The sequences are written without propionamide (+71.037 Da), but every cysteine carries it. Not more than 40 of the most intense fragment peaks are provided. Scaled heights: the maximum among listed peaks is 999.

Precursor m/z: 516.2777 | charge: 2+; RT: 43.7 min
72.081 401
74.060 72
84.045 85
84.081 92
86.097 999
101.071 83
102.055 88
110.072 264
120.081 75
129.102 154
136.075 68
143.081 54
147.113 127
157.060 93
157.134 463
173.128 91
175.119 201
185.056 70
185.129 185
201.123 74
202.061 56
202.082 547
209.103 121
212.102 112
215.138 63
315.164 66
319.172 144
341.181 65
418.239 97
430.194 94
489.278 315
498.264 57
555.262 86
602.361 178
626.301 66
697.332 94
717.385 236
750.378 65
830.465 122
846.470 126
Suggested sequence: SNLDIAVGSR, 99%
Mods: none
Molecular formula: C42H74N14O16
Precursor mass error: +0.1 ppm
Share of listed intensity explained: 64%
Bonds covered: 7 of 9
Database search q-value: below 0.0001
Order not shown by the fragments: S1-N2, G8-S9
Annotation:
* 72.081 = imm. V
* 86.097 = imm. L/I
* 157.134 = internal IA-CO
* 175.119 = y1+
* 185.056 = b2-NH3+
* 185.129 = internal IA
* 202.082 = b2+
* 315.164 = b3+
* 319.172 = y3+
* 418.239 = y4+
* 430.194 = b4+
* 489.278 = y5+
* 602.361 = y6+
* 717.385 = y7+
* 830.465 = y8+
Probable second peptide in the scan: HALLEADVAAHQDR, charge 3, m/z 515.93; its peaks: b2+ 209.103, y4+ 555.262, y5+ 626.301, y6+ 697.332, b7+ 750.378

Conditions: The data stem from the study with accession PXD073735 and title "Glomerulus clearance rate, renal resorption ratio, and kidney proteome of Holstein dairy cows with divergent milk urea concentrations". The origin of the sample is Bos taurus. Sample conditions: strain: German Holstein; material: kidney cortex and medulla; medium: total mixed ration, 15% crude protein. Digestion protease: trypsin. The instrument in this experiment was Q Exactive HF.